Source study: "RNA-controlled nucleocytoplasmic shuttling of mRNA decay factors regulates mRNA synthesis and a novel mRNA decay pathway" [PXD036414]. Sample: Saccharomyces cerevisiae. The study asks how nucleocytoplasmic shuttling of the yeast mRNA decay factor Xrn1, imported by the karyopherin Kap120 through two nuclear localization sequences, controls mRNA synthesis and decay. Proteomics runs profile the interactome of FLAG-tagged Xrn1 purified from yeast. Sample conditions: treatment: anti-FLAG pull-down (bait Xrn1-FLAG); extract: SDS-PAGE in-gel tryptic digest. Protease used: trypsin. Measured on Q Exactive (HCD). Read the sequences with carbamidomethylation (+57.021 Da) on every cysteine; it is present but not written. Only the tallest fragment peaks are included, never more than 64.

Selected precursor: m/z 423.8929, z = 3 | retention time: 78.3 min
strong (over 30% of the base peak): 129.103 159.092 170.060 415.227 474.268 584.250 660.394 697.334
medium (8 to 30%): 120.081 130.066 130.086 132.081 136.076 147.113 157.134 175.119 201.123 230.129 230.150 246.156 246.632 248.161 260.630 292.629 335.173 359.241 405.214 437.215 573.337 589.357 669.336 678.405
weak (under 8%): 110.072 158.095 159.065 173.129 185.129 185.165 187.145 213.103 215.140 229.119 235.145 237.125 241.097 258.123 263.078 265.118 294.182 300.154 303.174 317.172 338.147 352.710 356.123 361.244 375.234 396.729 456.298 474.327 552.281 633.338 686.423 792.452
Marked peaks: [(474.268, "y4"), (584.250, "b5"), (697.334, "b6"), (359.241, "y3"), (175.119, "y1"), (573.337, "y5"), (292.629, "b5 2+"), (246.156, "y2"), (437.215, "b4"), (669.336, "a6"), (338.147, "b3"), (300.154, "internal DLA"), (686.423, "y6"), (110.072, "immonium H"), (158.095, "y1-NH3"), (633.338, "b6-CH4SO")]
Putative IDs: {"AEHVM(ox)LVDLAR": "99%"}
Molecular formula: C54H92N16O17S | Error: +1.7 ppm | Intensity explained: 32% | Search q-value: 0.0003 | From protein: Anthranilate synthase component 1 (TRP2, P00899) | Protein positions: 342-352 | Species: Saccharomyces cerevisiae | Order not fixed by the main ion series: A1-H3